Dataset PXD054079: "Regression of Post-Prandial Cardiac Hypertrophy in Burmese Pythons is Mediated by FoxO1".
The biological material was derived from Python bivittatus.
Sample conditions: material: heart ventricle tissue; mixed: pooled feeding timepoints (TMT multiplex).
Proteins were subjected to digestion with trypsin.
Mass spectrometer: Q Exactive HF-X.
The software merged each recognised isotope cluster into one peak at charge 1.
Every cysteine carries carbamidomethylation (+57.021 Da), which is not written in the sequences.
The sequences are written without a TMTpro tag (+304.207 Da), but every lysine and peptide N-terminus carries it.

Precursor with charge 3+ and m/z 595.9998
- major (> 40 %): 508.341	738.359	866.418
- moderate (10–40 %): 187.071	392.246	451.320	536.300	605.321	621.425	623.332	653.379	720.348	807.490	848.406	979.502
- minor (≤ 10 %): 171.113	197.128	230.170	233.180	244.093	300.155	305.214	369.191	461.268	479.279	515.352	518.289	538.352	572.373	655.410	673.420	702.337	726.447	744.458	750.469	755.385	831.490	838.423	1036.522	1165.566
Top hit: SSGSDQLGELGK (firm)
PTMs: only the fixed ones
Theoretical neutral mass: 1784.9765 Da
Share of listed intensity explained: 82%
Protein match: ATPase inhibitor, mitochondrial (ATP5IF1, A0A9F2WHK7)
Protein positions: 26-37
Residues whose order the peaks leave open: none
Assignments: 171.113 int LG | 187.071 int GE | 244.093 int DQ | 300.155 int LGE | 305.214 tag ion | 392.246 b1 | 451.320 y1 | 461.268 b2-H2O | 479.279 b2 | 508.341 y2 | 518.289 b3-H2O | 536.300 b3 | 605.321 b4-H2O | 621.425 y3 | 623.332 b4 | 720.348 b5-H2O | 738.359 b5 | 750.469 y4 | 807.490 y5 | 838.423 a6 | 848.406 b6-H2O | 866.418 b6 | 979.502 b7 | 1036.522 b8 | 1165.566 b9